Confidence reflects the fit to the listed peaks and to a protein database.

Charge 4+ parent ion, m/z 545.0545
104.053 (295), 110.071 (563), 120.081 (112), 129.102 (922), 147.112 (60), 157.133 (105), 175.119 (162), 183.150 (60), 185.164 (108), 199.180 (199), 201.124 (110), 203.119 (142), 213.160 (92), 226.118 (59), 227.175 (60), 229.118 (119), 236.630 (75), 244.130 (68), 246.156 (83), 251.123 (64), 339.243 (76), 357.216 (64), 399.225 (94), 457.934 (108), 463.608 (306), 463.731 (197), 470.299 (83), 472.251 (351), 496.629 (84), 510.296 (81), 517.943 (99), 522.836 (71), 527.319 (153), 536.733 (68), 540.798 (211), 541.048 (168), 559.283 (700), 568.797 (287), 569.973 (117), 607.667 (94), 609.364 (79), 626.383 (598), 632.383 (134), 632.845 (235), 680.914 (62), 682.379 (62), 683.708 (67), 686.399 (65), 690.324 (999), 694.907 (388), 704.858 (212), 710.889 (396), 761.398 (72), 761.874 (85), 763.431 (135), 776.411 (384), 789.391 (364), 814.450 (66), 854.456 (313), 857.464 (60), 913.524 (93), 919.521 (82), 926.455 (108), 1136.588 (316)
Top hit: KDLIGVMGVKPIHVMSPAER [99%]
Modified residues: none | Mass error: +1.3 ppm | Explained intensity: 76% | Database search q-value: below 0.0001 | From protein: Peptidase M42 family protein (Amuc_0867, B2UQG5) | Observed mass: 2176.189 Da | Order not fixed by the main ion series: P11-I12, P17-E19
Peak labels:
175.119 y1+
472.251 y4+
236.630 y4++
559.283 y5+
690.324 y6+
789.391 y7+
926.455 y8+
463.731 y8++
1136.588 y10+
568.797 y10++
632.845 y11++
682.379 y12++
710.889 y13++
776.411 y14++
517.943 y14+++
854.456 y16++
569.973 y16+++
607.667 y17+++
683.708 y19+++
244.130 b2+
357.216 b3+
470.299 b4+
527.319 b5+
626.383 b6+
814.450 b8+
913.524 b9+
694.907 b13++
463.608 b13+++
496.629 b14+++
226.118 b2-H2O+
510.296 b5-NH3+
609.364 b6-NH3+
686.399 b13-NH3++
540.798 parent-NH3++++
199.180 LI-CO internal
201.124 DL-CO internal
227.175 LI internal
229.118 DL internal
399.225 DLIG internal
104.053 imm M
110.071 imm H
541.048 parent-NH3++++ isotope

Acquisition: This one is from Akkermansia muciniphila ATCC BAA-835. The digestion used trypsin. The mass spectrometer used was Orbitrap Exploris 480, with HCD as the fragmentation method.